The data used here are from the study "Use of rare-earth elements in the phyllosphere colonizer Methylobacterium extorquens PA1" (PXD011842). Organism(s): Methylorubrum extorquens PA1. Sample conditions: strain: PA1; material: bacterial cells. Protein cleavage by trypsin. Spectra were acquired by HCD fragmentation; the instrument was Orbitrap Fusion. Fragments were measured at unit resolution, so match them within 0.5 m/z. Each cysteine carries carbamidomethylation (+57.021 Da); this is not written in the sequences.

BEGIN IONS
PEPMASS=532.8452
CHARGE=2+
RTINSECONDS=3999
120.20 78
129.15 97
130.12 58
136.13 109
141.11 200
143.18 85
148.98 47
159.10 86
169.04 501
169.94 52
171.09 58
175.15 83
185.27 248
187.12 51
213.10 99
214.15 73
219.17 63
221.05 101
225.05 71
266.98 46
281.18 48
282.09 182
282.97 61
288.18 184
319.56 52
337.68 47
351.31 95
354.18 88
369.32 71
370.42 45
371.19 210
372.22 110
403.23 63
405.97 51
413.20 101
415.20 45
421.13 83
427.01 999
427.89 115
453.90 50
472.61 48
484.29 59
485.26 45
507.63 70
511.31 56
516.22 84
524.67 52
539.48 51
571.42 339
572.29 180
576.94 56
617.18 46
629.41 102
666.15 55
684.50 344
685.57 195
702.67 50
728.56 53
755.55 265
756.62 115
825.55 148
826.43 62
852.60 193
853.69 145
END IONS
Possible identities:
1. LVPALSIPVR 0.99
Formula: C50H89N13O12 | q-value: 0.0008 | Source protein: Glycosyltransferase family 2 protein (KEC54_23610, A0AAX3WEN4) | Species: Methylorubrum extorquens | Observed mass: 1063.676 Da
Peak identities:
175.15: y(1)
371.19: y(3)
484.29: y(4)
571.42: y(5)
684.50: y(6)
755.55: y(7)
852.60: y(8)
427.01: y(8) 2+
213.10: b(2)
354.18: y(3)-NH3
185.27: a(2)
685.57: y(6) iso1
756.62: y(7) iso1